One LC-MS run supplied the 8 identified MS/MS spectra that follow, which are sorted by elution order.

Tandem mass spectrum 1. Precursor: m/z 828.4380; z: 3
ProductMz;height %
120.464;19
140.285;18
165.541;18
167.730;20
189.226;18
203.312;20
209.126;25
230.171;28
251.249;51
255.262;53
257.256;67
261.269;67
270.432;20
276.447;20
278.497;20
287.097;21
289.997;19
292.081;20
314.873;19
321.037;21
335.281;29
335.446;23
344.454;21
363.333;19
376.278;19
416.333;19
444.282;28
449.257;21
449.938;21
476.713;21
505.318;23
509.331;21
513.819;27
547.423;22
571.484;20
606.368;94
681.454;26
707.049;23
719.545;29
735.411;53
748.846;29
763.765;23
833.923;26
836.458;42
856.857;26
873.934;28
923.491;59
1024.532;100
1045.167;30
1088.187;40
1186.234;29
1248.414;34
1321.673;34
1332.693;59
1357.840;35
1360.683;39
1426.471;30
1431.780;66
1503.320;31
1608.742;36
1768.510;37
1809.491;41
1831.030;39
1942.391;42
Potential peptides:
1) [TMT6plex]-TRPTQTGTGSGSVTSTETEK[TMT6plex] (0.90)
Assigned peaks: [(230.171, "cleaved tag"), (376.278, "y1"), (449.257, "b6-NH3++"), (505.318, "y2"), (606.368, "y3"), (735.411, "y4"), (836.458, "y5"), (923.491, "y6"), (1024.532, "y7")]

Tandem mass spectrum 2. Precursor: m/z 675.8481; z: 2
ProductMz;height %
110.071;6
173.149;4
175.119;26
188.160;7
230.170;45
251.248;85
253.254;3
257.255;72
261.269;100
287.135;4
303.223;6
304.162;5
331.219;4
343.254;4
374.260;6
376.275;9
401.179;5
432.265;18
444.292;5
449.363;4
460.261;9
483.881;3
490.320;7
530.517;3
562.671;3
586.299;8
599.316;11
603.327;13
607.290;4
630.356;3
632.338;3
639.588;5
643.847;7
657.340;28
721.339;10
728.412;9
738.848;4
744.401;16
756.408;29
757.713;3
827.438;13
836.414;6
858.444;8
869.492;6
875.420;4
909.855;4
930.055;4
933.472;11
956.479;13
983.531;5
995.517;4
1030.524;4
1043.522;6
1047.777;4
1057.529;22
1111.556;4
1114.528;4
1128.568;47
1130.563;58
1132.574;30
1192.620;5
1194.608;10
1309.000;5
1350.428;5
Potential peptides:
1) [TMT6plex]-TEM[Oxidation]NVLNER (0.90)
Assigned peaks: [(175.119, "y1"), (230.170, "cleaved tag"), (287.135, "y2-NH3"), (303.223, "a1"), (304.162, "y2"), (331.219, "b1"), (401.179, "y3-NH3"), (432.265, "a2"), (460.261, "b2"), (607.290, "b3"), (630.356, "y5"), (643.847, "parent-CH4SO++"), (657.340, "b4-CH4SO"), (721.339, "b4"), (744.401, "y6"), (756.408, "b5-CH4SO"), (827.438, "y7-CH4SO"), (869.492, "b6-CH4SO"), (956.479, "y8-CH4SO"), (983.531, "b7-CH4SO")]

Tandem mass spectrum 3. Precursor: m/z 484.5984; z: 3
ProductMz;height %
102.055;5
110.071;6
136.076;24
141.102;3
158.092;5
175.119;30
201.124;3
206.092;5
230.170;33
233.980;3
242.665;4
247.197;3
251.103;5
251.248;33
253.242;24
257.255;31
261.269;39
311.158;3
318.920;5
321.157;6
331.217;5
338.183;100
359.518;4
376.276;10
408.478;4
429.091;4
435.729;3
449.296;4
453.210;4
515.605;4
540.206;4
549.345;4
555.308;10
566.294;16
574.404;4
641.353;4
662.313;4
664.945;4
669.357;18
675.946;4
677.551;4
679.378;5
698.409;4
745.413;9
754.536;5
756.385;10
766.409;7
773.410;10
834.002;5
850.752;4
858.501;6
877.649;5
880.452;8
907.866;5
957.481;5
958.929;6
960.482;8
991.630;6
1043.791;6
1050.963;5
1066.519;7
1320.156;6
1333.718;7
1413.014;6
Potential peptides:
1) [TMT6plex]-RGENSLLDYR (0.99)
Assigned peaks: [(102.055, "immonium E"), (136.076, "immonium Y"), (158.092, "y1-NH3"), (175.119, "y1"), (201.124, "internal SL"), (230.170, "cleaved tag"), (321.157, "y2-NH3"), (338.183, "y2"), (453.210, "y3"), (555.308, "b3-NH3"), (566.294, "y4"), (669.357, "b4-NH3"), (679.378, "y5"), (745.413, "a5"), (756.385, "b5-NH3"), (766.409, "y6"), (773.410, "b5"), (880.452, "y7"), (1066.519, "y9")]

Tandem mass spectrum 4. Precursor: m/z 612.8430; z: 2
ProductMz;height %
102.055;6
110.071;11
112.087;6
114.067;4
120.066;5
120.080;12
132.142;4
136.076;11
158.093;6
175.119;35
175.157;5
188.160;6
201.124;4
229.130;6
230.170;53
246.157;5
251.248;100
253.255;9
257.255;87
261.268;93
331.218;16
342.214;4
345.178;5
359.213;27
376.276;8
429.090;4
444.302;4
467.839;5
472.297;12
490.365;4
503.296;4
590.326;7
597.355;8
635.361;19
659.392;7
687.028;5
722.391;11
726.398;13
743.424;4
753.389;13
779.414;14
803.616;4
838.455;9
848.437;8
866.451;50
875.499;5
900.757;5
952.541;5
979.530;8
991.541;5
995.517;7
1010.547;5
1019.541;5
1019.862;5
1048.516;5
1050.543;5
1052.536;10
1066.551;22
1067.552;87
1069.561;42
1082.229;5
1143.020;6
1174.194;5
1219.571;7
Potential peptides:
1) [TMT6plex]-EIYSGSLAR (0.99)
Assigned peaks: [(102.055, "immonium E"), (112.087, "immonium R-NH3"), (136.076, "immonium Y"), (158.093, "y1-NH3"), (175.119, "y1"), (229.130, "y2-NH3"), (230.170, "cleaved tag"), (246.157, "y2"), (331.218, "a1"), (342.214, "y3-NH3"), (345.178, "internal SGSL"), (359.213, "b1"), (444.302, "a2"), (472.297, "b2"), (503.296, "y5"), (590.326, "y6"), (635.361, "b3"), (722.391, "b4"), (753.389, "y7"), (779.414, "b5"), (838.455, "a6"), (848.437, "b6-H2O"), (866.451, "b6"), (979.530, "b7")]

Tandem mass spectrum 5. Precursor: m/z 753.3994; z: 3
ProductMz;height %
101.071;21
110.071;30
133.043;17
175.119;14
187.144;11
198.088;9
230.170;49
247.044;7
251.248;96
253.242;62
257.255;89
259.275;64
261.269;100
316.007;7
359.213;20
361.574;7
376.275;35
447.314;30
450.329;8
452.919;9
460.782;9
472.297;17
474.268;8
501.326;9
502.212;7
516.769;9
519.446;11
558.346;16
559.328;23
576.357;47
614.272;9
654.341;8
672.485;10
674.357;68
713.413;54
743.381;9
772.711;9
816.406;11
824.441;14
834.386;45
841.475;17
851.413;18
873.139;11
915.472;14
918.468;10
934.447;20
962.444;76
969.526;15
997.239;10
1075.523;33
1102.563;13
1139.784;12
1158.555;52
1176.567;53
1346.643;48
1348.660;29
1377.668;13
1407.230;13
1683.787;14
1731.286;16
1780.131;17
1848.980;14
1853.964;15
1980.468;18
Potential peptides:
1) [TMT6plex]-ELSDC[Carbamidomethyl]QLTIQQHEAK[TMT6plex] (0.99)
Assigned peaks: [(101.071, "immonium Q"), (110.071, "immonium H"), (133.043, "immonium C(cam)"), (230.170, "cleaved tag"), (359.213, "b1"), (376.275, "y1"), (447.314, "y2"), (472.297, "b2"), (558.346, "y3-H2O"), (559.328, "b3"), (576.357, "y3"), (674.357, "b4"), (713.413, "y4"), (824.441, "y5-NH3"), (834.386, "b5"), (841.475, "y5"), (934.447, "a6"), (962.444, "b6"), (969.526, "y6"), (1075.523, "b7"), (1158.555, "b8-H2O"), (1176.567, "b8")]

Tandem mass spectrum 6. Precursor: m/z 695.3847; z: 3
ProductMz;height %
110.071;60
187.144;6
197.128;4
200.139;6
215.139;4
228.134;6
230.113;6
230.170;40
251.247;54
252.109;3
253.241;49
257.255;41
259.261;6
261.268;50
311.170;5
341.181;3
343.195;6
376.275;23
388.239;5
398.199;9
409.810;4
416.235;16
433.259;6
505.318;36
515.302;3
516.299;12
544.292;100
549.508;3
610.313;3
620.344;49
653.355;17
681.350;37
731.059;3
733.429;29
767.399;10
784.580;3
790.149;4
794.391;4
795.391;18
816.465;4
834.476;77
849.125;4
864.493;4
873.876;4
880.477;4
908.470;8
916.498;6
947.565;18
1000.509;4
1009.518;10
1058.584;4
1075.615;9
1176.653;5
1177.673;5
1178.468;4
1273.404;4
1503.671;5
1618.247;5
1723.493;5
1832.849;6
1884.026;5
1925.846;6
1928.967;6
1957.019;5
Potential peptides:
1) [TMT6plex]-GEQHNLTQITLDEK[TMT6plex] (0.99)
Assigned peaks: [(110.071, "immonium H"), (187.144, "internal LT-CO"), (197.128, "internal LT-H2O"), (200.139, "internal NL-CO"), (215.139, "internal LT"), (228.134, "internal NL"), (230.113, "internal TQ"), (230.170, "cleaved tag"), (252.109, "internal HN"), (341.181, "b4++"), (343.195, "internal LTQ"), (376.275, "y1"), (388.239, "a2"), (398.199, "b5++"), (416.235, "b2"), (505.318, "y2"), (516.299, "a3"), (544.292, "b3"), (620.344, "y3"), (653.355, "a4"), (681.350, "b4"), (733.429, "y4"), (767.399, "a5"), (795.391, "b5"), (816.465, "y5-H2O"), (834.476, "y5"), (880.477, "a6"), (908.470, "b6"), (947.565, "y6"), (1009.518, "b7"), (1058.584, "y7-NH3"), (1075.615, "y7"), (1176.653, "y8")]

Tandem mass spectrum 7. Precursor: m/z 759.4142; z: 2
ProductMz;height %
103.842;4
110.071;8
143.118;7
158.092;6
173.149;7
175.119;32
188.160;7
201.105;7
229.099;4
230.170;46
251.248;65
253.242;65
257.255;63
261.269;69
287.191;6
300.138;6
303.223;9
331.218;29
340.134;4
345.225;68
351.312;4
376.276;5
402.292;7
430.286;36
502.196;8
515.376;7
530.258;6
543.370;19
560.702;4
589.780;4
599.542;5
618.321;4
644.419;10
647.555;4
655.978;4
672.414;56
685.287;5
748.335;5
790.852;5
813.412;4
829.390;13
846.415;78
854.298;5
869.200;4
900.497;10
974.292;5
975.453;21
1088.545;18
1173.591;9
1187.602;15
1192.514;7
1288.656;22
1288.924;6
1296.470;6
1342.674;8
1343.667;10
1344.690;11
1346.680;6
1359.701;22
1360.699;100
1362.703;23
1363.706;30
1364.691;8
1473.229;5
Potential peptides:
1) [TMT6plex]-TVIEPMASDGLR (0.99)
Assigned peaks: [(158.092, "y1-NH3"), (175.119, "y1"), (230.170, "cleaved tag"), (300.138, "internal PMA"), (303.223, "a1"), (331.218, "b1"), (345.225, "y3"), (402.292, "a2"), (430.286, "b2"), (502.196, "internal PMASD"), (515.376, "a3"), (530.258, "y5-NH3"), (543.370, "b3"), (618.321, "y6"), (644.419, "a4"), (672.414, "b4"), (829.390, "y8-NH3"), (846.415, "y8"), (975.453, "y9"), (1088.545, "y10"), (1187.602, "y11")]

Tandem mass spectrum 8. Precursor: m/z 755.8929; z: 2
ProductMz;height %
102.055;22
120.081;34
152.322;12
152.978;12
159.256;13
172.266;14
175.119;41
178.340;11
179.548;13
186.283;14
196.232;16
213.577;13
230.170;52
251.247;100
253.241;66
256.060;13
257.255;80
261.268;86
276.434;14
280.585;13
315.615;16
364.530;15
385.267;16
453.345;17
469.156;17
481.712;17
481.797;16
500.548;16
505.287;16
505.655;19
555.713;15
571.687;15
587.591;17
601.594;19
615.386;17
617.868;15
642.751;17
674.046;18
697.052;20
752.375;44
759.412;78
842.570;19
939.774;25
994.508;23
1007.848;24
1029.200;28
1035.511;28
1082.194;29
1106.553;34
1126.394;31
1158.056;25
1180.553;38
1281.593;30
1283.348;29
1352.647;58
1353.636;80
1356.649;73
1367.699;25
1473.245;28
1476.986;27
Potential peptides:
1) [TMT6plex]-TGELEFEAVMR (0.98)
Assigned peaks: [(102.055, "immonium E"), (120.081, "immonium F"), (175.119, "y1"), (230.170, "cleaved tag"), (752.375, "y6"), (759.412, "b5"), (994.508, "y8"), (1035.511, "b7"), (1106.553, "b8"), (1180.553, "y10")]

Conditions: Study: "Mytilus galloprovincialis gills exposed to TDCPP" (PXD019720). Sample from Mytilus galloprovincialis. Gill proteins extracted in urea/thiourea/CHAPS, pooled (4 gills), acetone-precipitated, reduced, alkylated, trypsin-digested, TMT6plex-labelled, high-pH reversed-phase fractionated (8 fractions); nanoLC-MS/MS on an LTQ Orbitrap Elite. Digestion was done with trypsin. The mass spectrometer used for acquisition was LTQ Orbitrap Elite.